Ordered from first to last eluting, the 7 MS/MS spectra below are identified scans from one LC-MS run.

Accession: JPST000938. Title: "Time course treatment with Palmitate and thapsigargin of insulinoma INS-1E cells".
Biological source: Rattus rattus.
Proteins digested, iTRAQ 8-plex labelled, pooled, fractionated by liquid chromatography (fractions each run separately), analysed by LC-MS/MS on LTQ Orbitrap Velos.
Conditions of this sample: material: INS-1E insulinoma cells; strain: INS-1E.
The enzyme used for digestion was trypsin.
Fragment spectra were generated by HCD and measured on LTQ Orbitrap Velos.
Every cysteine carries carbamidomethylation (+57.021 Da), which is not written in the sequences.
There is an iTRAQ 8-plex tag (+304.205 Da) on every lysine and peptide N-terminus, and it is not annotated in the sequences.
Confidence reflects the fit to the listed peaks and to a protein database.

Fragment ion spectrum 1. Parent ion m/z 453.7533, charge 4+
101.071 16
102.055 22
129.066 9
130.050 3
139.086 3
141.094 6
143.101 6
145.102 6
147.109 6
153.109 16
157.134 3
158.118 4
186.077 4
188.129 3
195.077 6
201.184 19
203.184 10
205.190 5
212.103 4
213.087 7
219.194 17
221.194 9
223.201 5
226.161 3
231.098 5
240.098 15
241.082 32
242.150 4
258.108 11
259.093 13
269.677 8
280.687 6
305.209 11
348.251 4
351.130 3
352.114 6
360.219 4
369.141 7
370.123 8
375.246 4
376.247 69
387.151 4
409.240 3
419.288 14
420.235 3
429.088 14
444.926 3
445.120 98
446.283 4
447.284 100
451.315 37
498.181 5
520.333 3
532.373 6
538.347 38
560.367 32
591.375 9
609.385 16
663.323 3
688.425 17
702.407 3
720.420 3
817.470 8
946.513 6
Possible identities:
* AALQEEEQASK [0.99]
PTMs: only the fixed ones; Observed mass: 1810.984 Da
Ions assigned:
101.071 16 imm. Q
102.055 22 imm. E
129.066 9 ?
130.050 3 ?
139.086 3 ?
141.094 6 ?
143.101 6 ?
145.102 6 ?
147.109 6 ?
153.109 16 ?
157.134 3 ?
158.118 4 ?
186.077 4 ?
188.129 3 ?
195.077 6 ?
201.184 19 ?
203.184 10 ?
205.190 5 ?
212.103 4 ?
213.087 7 ?
219.194 17 ?
221.194 9 ?
223.201 5 ?
226.161 3 y1^2+
231.098 5 internal EE-CO
240.098 15 internal QE-H2O
241.082 32 internal EE-H2O
242.150 4 internal LQ
258.108 11 internal QE
259.093 13 internal EE
269.677 8 y2^2+
280.687 6 ?
305.209 11 cleaved tag
348.251 4 a1
351.130 3 ?
352.114 6 ?
360.219 4 y4-H2O^2+
369.141 7 internal QEE-H2O
370.123 8 ?
375.246 4 ?
376.247 69 b1
387.151 4 internal QEE
409.240 3 ?
419.288 14 a2
420.235 3 ?
429.088 14 ?
444.926 3 ?
445.120 98 ?
446.283 4 ?
447.284 100 b2
451.315 37 y1
498.181 5 ?
520.333 3 y2-H2O
532.373 6 a3
538.347 38 y2
560.367 32 b3
591.375 9 y3-H2O
609.385 16 y3
663.323 3 ?
688.425 17 b4
702.407 3 ?
720.420 3 y4-NH3
817.470 8 b5
946.513 6 b6

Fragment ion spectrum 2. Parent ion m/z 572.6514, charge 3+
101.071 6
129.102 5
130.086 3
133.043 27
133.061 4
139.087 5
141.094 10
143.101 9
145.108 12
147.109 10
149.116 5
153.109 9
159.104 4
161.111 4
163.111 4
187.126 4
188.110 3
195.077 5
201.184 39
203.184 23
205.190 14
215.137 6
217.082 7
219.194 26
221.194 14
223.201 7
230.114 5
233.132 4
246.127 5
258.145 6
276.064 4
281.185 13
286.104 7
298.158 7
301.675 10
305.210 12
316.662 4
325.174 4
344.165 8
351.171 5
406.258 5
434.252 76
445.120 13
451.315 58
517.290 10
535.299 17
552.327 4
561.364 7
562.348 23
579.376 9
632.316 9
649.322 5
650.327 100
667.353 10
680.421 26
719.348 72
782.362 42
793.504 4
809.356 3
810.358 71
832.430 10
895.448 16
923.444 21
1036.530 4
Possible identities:
* ETDCLLTQK [0.99]
PTMs: only the fixed ones; Observed mass: 1714.932 Da
Ions assigned:
101.071 6 imm. Q
129.102 5 ?
130.086 3 ?
133.043 27 imm. C(cam)
133.061 4 ?
139.087 5 ?
141.094 10 ?
143.101 9 ?
145.108 12 ?
147.109 10 ?
149.116 5 ?
153.109 9 ?
159.104 4 ?
161.111 4 ?
163.111 4 ?
187.126 4 ?
188.110 3 ?
195.077 5 ?
201.184 39 ?
203.184 23 ?
205.190 14 ?
215.137 6 internal LT
217.082 7 internal TD
219.194 26 ?
221.194 14 ?
223.201 7 ?
230.114 5 internal TQ
233.132 4 ?
246.127 5 ?
258.145 6 ?
276.064 4 internal DC
281.185 13 ?
286.104 7 ?
298.158 7 ?
301.675 10 ?
305.210 12 cleaved tag
316.662 4 ?
325.174 4 ?
344.165 8 ?
351.171 5 ?
406.258 5 a1
434.252 76 b1
445.120 13 ?
451.315 58 y1
517.290 10 b2-H2O
535.299 17 b2
552.327 4 ?
561.364 7 y2-H2O
562.348 23 y2-NH3
579.376 9 y2
632.316 9 b3-H2O
649.322 5 ?
650.327 100 b3
667.353 10 ?
680.421 26 y3
719.348 72 ?
782.362 42 a4
793.504 4 y4
809.356 3 ?
810.358 71 b4
832.430 10 ?
895.448 16 a5
923.444 21 b5
1036.530 4 b6

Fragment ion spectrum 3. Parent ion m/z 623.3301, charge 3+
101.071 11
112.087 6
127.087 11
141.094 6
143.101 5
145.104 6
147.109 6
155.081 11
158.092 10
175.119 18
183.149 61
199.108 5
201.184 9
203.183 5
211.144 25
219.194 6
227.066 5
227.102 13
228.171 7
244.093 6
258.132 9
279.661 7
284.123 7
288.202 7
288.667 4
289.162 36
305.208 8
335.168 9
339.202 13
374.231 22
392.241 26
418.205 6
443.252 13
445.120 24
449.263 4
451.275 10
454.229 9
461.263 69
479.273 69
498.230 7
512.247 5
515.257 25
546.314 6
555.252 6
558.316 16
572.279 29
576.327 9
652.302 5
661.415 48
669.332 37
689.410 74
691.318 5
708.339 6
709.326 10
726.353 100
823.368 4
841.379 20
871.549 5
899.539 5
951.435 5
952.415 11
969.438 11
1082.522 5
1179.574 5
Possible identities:
* SSPLPLQDGPGPEGGR [0.99]
PTMs: only the fixed ones; Observed mass: 1866.968 Da
Ions assigned:
101.071 11 imm. Q
112.087 6 imm. R-NH3
127.087 11 internal GP-CO
141.094 6 ?
143.101 5 ?
145.104 6 ?
147.109 6 ?
155.081 11 internal GP
158.092 10 y1-NH3
175.119 18 y1
183.149 61 internal PL-CO
199.108 5 internal PE-CO
201.184 9 ?
203.183 5 ?
211.144 25 internal PL
219.194 6 ?
227.066 5 ?
227.102 13 internal PE
228.171 7 ?
244.093 6 internal QD
258.132 9 y5^2+
279.661 7 ?
284.123 7 internal GPE
288.202 7 ?
288.667 4 ?
289.162 36 y3
305.208 8 cleaved tag
335.168 9 y7^2+
339.202 13 internal PLQ
374.231 22 ?
392.241 26 b1
418.205 6 y4
443.252 13 ?
445.120 24 ?
449.263 4 ?
451.275 10 ?
454.229 9 internal PLQD
461.263 69 b2-H2O
479.273 69 b2
498.230 7 y5-NH3
512.247 5 ?
515.257 25 y5
546.314 6 ?
555.252 6 y6-NH3
558.316 16 b3-H2O
572.279 29 y6
576.327 9 b3
652.302 5 y7-NH3
661.415 48 a4
669.332 37 y7
689.410 74 b4
691.318 5 ?
708.339 6 y8-H2O
709.326 10 y8-NH3
726.353 100 y8
823.368 4 y9-H2O
841.379 20 y9
871.549 5 ?
899.539 5 ?
951.435 5 y10-H2O
952.415 11 y10-NH3
969.438 11 y10
1082.522 5 y11
1179.574 5 y12

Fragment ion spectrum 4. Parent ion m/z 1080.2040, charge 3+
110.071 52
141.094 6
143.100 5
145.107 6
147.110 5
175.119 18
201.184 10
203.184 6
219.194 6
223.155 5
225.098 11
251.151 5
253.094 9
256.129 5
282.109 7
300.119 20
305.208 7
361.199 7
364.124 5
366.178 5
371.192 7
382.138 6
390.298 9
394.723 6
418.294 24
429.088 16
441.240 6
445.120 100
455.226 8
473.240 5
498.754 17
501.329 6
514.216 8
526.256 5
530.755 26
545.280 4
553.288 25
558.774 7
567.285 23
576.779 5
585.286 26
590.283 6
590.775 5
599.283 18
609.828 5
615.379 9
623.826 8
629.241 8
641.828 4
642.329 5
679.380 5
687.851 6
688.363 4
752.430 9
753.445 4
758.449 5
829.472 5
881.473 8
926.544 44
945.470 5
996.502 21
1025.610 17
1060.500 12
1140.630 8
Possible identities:
* IM[+15.9949]NHEDHLQFPSDVDDVPASAQALIR [0.90]
PTMs: oxidation on M2; Source protein: non-specific serine/threonine protein kinase (Cdc42bpg, D3Z837); Observed mass: 3237.590 Da
Ions assigned:
110.071 52 imm. H
141.094 6 ?
143.100 5 ?
145.107 6 ?
147.110 5 ?
175.119 18 y1
201.184 10 ?
203.184 6 ?
219.194 6 ?
223.155 5 ?
225.098 11 ?
251.151 5 ?
253.094 9 ?
256.129 5 internal PAS
282.109 7 internal PSD-H2O
300.119 20 internal PSD
305.208 7 cleaved tag
361.199 7 ?
364.124 5 internal HED-H2O
366.178 5 internal DHL
371.192 7 ?
382.138 6 internal HED
390.298 9 a1
394.723 6 ?
418.294 24 b1
429.088 16 ?
441.240 6 ?
445.120 100 ?
455.226 8 internal PASAQ
473.240 5 b5^2+
498.754 17 ?
501.329 6 b2-CH4SO
514.216 8 internal PSDVD
526.256 5 internal PASAQA
530.755 26 b6^2+
545.280 4 ?
553.288 25 ?
558.774 7 ?
567.285 23 ?
576.779 5 ?
585.286 26 ?
590.283 6 b7-H2O^2+
590.775 5 b7-NH3^2+
599.283 18 b7^2+
609.828 5 ?
615.379 9 b3-CH4SO
623.826 8 ?
629.241 8 internal PSDVDD
641.828 4 ?
642.329 5 ?
679.380 5 b3
687.851 6 ?
688.363 4 ?
752.430 9 b4-CH4SO
753.445 4 b4-CH4SO isotope
758.449 5 y7
829.472 5 y8
881.473 8 b5-CH4SO
926.544 44 y9
945.470 5 b5
996.502 21 b6-CH4SO
1025.610 17 y10
1060.500 12 b6
1140.630 8 y11

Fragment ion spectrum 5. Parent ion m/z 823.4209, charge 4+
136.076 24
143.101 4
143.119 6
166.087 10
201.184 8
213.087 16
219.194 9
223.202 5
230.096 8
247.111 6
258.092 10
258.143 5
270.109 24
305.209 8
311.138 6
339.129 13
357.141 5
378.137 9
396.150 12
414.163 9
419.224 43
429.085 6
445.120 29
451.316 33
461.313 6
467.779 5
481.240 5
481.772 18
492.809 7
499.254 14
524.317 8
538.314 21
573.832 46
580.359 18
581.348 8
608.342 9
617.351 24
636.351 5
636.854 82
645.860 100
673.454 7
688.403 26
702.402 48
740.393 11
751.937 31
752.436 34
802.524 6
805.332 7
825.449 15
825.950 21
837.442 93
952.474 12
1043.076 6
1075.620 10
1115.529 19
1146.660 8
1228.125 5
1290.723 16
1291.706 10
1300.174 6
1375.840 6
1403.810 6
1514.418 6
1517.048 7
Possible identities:
* RVLECLASGIVM[+15.9949]PDGSGIYDPCEK [0.99]
PTMs: oxidation on M12; Source protein: Interleukin enhancer-binding factor 3 (Ilf3, Q9JIL3); Observed mass: 3289.654 Da
Ions assigned:
136.076 24 imm. Y
143.101 4 ?
143.119 6 ?
166.087 10 ?
201.184 8 ?
213.087 16 internal PD
219.194 9 ?
223.202 5 ?
230.096 8 internal PC-CO
247.111 6 internal VM[+15.9949]
258.092 10 internal PC
258.143 5 internal SGI
270.109 24 internal PDG
305.209 8 cleaved tag
311.138 6 ?
339.129 13 ?
357.141 5 internal PDGS
378.137 9 ?
396.150 12 ?
414.163 9 internal PDGSG
419.224 43 y4^2+
429.085 6 ?
445.120 29 ?
451.316 33 y1
461.313 6 b1
467.779 5 ?
481.240 5 ?
481.772 18 b5^2+
492.809 7 ?
499.254 14 ?
524.317 8 ?
538.314 21 b6^2+
573.832 46 b7^2+
580.359 18 y2
581.348 8 ?
608.342 9 b8-H2O^2+
617.351 24 b8^2+
636.351 5 ?
636.854 82 b9-H2O^2+
645.860 100 b9^2+
673.454 7 ?
688.403 26 ?
702.402 48 b10^2+
740.393 11 y3
751.937 31 b11^2+
752.436 34 b11^2+ isotope
802.524 6 ?
805.332 7 ?
825.449 15 b12^2+
825.950 21 b12^2+ isotope
837.442 93 y4
952.474 12 y5
1043.076 6 ?
1075.620 10 b6
1115.529 19 y6
1146.660 8 b7
1228.125 5 ?
1290.723 16 b9
1291.706 10 b9 isotope
1300.174 6 ?
1375.840 6 ?
1403.810 6 b10
1514.418 6 ?
1517.048 7 ?

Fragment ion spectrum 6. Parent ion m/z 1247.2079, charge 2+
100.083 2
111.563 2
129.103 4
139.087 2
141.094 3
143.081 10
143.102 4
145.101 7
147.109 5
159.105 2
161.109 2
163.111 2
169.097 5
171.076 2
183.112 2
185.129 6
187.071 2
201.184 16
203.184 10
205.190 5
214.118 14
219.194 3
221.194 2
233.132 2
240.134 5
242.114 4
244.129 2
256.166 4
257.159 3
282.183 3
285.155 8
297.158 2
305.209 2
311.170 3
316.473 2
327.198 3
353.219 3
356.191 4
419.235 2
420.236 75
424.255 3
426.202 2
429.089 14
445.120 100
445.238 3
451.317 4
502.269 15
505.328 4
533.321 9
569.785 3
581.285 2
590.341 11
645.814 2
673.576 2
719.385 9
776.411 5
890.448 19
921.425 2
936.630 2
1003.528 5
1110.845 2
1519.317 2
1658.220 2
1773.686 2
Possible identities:
* DIGEGNLSTAAAAALAAAAVK [0.90]
PTMs: only the fixed ones; Source protein: SWI/SNF related, matrix associated, actin dependent regulator of chromatin, subfamily c, member 2 (Smarcc2, D4A510); Observed mass: 2492.401 Da
Ions assigned:
100.083 2 ?
111.563 2 ?
129.103 4 ?
139.087 2 ?
141.094 3 ?
143.081 10 ?
143.102 4 ?
145.101 7 ?
147.109 5 ?
159.105 2 ?
161.109 2 ?
163.111 2 ?
169.097 5 ?
171.076 2 ?
183.112 2 ?
185.129 6 ?
187.071 2 ?
201.184 16 ?
203.184 10 ?
205.190 5 ?
214.118 14 internal AAA
219.194 3 ?
221.194 2 ?
233.132 2 ?
240.134 5 ?
242.114 4 ?
244.129 2 internal TAA
256.166 4 internal AAL
257.159 3 ?
282.183 3 ?
285.155 8 internal GNL
297.158 2 ?
305.209 2 cleaved tag
311.170 3 ?
316.473 2 ?
327.198 3 internal AAAL
353.219 3 ?
356.191 4 ?
419.235 2 ?
420.236 75 b1
424.255 3 ?
426.202 2 ?
429.089 14 ?
445.120 100 ?
445.238 3 ?
451.317 4 y1
502.269 15 ?
505.328 4 a2
533.321 9 b2
569.785 3 ?
581.285 2 ?
590.341 11 b3
645.814 2 ?
673.576 2 ?
719.385 9 b4
776.411 5 b5
890.448 19 b6
921.425 2 ?
936.630 2 ?
1003.528 5 b7
1110.845 2 ?
1519.317 2 ?
1658.220 2 ?
1773.686 2 ?

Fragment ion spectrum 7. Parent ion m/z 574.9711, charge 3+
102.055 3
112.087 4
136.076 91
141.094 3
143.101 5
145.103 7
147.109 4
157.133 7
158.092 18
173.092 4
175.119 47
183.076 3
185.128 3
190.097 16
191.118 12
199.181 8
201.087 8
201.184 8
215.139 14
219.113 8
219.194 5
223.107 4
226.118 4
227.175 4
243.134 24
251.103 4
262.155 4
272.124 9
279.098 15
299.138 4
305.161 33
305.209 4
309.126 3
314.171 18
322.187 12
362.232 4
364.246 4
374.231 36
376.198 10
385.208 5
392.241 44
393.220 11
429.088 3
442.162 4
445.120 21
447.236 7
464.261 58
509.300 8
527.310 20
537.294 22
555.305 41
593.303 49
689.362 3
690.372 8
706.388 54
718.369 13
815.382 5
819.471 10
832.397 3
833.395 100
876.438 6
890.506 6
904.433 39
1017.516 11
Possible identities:
* SYYDAILEAAFR [0.99]
PTMs: only the fixed ones; Observed mass: 1721.891 Da
Ions assigned:
102.055 3 imm. E
112.087 4 imm. R-NH3
136.076 91 imm. Y
141.094 3 ?
143.101 5 ?
145.103 7 ?
147.109 4 ?
157.133 7 internal AI-CO
158.092 18 y1-NH3
173.092 4 internal EA-CO
175.119 47 y1
183.076 3 internal EA-H2O
185.128 3 internal AI
190.097 16 ?
191.118 12 internal AF-CO
199.181 8 internal IL-CO
201.087 8 internal EA
201.184 8 ?
215.139 14 internal LE-CO
219.113 8 internal AF
219.194 5 ?
223.107 4 ?
226.118 4 ?
227.175 4 internal IL
243.134 24 internal LE
251.103 4 internal YD-CO
262.155 4 ?
272.124 9 internal EAA
279.098 15 internal YD
299.138 4 ?
305.161 33 y2-NH3
305.209 4 cleaved tag
309.126 3 ?
314.171 18 internal LEA
322.187 12 y2
362.232 4 ?
364.246 4 a1
374.231 36 ?
376.198 10 y3-NH3
385.208 5 internal LEAA
392.241 44 b1
393.220 11 y3
429.088 3 ?
442.162 4 internal YYD
445.120 21 ?
447.236 7 y4-NH3
464.261 58 y4
509.300 8 ?
527.310 20 a2
537.294 22 b2-H2O
555.305 41 b2
593.303 49 y5
689.362 3 y6-NH3
690.372 8 a3
706.388 54 y6
718.369 13 b3
815.382 5 b4-H2O
819.471 10 y7
832.397 3 ?
833.395 100 b4
876.438 6 a5
890.506 6 y8
904.433 39 b5
1017.516 11 b6